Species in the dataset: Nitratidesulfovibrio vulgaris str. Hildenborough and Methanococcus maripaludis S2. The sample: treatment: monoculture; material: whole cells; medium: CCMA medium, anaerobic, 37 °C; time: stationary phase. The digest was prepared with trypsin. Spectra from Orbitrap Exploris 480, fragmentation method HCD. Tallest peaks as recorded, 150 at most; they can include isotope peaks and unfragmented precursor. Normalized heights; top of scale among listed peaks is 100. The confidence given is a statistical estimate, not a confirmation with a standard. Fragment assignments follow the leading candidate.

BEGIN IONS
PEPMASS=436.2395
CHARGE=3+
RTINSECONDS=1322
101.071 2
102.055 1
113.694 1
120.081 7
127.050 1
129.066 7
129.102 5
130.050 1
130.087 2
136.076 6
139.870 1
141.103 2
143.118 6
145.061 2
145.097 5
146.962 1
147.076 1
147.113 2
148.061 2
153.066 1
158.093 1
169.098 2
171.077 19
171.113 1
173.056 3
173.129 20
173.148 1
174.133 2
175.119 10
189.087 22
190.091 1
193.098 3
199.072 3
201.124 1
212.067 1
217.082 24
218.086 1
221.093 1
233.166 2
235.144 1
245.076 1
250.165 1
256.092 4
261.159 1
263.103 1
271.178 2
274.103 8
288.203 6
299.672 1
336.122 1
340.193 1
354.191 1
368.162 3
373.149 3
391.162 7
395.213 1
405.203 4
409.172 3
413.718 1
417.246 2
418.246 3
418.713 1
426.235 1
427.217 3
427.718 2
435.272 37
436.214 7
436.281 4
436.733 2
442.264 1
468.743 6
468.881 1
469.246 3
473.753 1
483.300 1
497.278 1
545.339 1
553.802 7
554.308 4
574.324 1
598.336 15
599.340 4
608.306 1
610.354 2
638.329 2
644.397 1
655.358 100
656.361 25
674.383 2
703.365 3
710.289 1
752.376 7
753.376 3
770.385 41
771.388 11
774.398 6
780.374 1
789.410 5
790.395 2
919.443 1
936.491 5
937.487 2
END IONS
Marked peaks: y1 +K at 147.113; y4 +GNV at 417.246; y5 +K at 545.339; y6 +E at 674.383; y7 +D at 789.410; y7++ at 395.213; y8 +F at 936.491; y8++ at 468.743; y10++ +GL at 553.802; b2 +SI at 201.124; y1-H2O at 129.102; y1-NH3 at 130.087; y8-NH3 at 919.443; a2 at 173.129; E immonium at 102.055; F immonium at 120.081; a2 isotope at 174.133; y8++ isotope at 469.246; y10++ isotope at 554.308; y8 isotope at 937.487
Putative IDs:
1. SIGLFDEKGNVK | 90%
Chemical formula: C58H95N15O19
Calculated mass: 1305.6929 Da
Mass error: +2.9 ppm
Bonds covered: 7 of 11
Protein: Phosphosulfolactate synthase (comA, Q6M0J7)
Position in protein: 159-170
Taxon: Methanococcus maripaludis
Precursor neutral mass: 1305.697 Da
Residues whose order the peaks leave open: S1-I2, G3-L4, G9-V11
Probably co-isolated: TDGYFIR [z=2] - y1 at 175.119; b2 at 217.082; b3 at 274.103; y2 at 288.203; y3 at 435.272; y4 at 598.336; y5 at 655.358; y6 at 770.385